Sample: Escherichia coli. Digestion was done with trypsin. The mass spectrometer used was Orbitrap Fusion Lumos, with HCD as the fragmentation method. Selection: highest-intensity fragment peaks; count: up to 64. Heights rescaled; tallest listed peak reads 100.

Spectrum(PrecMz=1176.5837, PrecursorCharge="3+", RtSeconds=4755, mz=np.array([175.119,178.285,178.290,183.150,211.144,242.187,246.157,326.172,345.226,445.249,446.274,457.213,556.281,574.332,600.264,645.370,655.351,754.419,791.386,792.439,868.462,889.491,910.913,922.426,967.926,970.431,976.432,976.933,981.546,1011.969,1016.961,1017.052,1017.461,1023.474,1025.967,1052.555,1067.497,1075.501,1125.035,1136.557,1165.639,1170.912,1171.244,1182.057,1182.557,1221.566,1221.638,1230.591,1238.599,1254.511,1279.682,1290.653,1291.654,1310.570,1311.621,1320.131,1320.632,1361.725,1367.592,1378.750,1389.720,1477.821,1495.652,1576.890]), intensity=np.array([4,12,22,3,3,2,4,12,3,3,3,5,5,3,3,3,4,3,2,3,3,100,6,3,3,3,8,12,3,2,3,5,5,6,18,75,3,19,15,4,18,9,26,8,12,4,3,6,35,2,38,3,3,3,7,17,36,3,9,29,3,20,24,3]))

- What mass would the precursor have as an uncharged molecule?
  Take the m/z, subtract 1.00728, multiply what remains by 3, and you get 3526.729 Da.

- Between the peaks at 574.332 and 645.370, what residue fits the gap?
  Gap: 71.038 | Match: alanine (A) | Residue mass: 71.037

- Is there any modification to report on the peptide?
  None to report.

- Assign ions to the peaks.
  175.12 y1 | 246.16 y2 | 345.23 y3 | 446.27 y4 | 574.33 y5 | 645.37 y6 | 792.44 y7 | 889.49 y8 | 445.25 y8++ | 1052.56 y9 | 1165.64 y10 | 1279.68 y11 | 1378.75 y12 | 1477.82 y13 | 1576.89 y14 | 1017.05 y18++ | 600.26 b6 | 1254.51 b11 | 1367.59 b12 | 1495.65 b13 | 910.91 b16++ | 976.43 b17++ | 1025.97 b18++ | 1075.50 b19++ | 1125.04 b20++ | 1182.06 b21++ | 1238.60 b22++ | 1320.13 b23++ | 1361.73 y12-NH3 | 967.93 b17-NH3++ | 1016.96 b18-H2O++ | 1017.46 b18-NH3++ | 1311.62 b23-NH3++ | 1170.91 precursor-NH3+++ | 183.15 int. PI-CO | 211.14 int. PI | 326.17 int. PID | 457.21 int. PIDM | 556.28 int. PIDMV | 655.35 int. PIDMVV | 976.93 b17++ isotope | 1171.24 precursor-NH3+++ isotope | 1182.56 b21++ isotope | 1320.63 b23++ isotope

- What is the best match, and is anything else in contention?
  #1 GQDDAIMEEHQIQPIDMVVVNLYPFAQTVAR (confidence 99%)

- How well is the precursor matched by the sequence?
  Theoretical m/z = 1176.5814, thus error = +1.9 ppm.